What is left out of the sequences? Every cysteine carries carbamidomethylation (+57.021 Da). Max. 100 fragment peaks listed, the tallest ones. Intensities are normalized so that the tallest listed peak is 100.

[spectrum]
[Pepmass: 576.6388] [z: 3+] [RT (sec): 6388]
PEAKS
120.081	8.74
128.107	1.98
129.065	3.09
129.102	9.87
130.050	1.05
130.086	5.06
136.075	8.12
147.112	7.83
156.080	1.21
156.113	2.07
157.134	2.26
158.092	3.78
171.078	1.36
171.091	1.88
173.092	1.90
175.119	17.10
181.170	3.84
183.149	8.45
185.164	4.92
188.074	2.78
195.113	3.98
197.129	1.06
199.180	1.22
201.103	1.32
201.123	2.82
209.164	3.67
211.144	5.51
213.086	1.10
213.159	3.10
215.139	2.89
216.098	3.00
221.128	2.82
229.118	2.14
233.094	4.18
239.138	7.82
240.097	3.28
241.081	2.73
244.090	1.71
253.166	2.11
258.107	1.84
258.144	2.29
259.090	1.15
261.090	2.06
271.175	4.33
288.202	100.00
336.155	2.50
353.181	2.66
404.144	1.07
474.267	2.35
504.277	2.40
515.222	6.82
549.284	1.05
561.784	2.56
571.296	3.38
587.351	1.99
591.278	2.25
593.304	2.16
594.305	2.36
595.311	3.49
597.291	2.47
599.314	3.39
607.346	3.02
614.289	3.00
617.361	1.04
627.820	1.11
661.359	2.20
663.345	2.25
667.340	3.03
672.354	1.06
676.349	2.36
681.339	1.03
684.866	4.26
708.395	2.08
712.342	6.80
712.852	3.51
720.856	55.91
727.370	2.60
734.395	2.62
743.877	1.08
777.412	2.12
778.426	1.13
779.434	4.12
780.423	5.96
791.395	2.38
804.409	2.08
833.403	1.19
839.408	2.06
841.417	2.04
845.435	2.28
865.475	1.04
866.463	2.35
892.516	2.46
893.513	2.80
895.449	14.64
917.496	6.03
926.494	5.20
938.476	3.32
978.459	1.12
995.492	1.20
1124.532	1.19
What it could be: {"NERDVLREELADLR": "almost certain"}
Molecular formula: C71H122N24O26
Mass error: -0.9 ppm
Matched intensity: 51%
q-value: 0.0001
From protein: Leucine-rich repeat flightless-interacting protein 2 (Lrrfip2, A0A668KLE1)
Position in protein: 503-516
Taxon: Mus musculus
Measured neutral mass: 1726.895 Da
Peak labels: 158.092 (y1-NH3), 175.119 (y1), 185.164 (int. VL-CO), 201.123 (int. DL-CO), 213.159 (int. VL), 216.098 (a2), 229.118 (int. DL), 241.081 (int. EE-H2O), 244.090 (b2), 259.090 (int. EE), 271.175 (y2-NH3), 288.202 (y2), 474.267 (y4), 515.222 (b4), 587.351 (y5), 607.346 (y10 2+), 614.289 (b5), 627.820 (b10 2+), 663.345 (b11 2+), 712.342 (b12-NH3 2+), 720.856 (b12 2+), 727.370 (b6), 734.395 (y12-NH3 2+), 845.435 (y7), 995.492 (b8-NH3), 1124.532 (b9-NH3)

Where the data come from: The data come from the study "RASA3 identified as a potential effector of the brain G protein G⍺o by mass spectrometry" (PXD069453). The analysed material came from Mus musculus. Sample conditions: material: whole brain lysate immunoprecipitate; treatment: anti-Gαo IP, GTPγS; dose: 100 µM nucleotide; extract: gel plug in-gel tryptic digest. Proteins were subjected to digestion with trypsin. Mass spectrometer: Q Exactive Plus. Fragmentation method: HCD.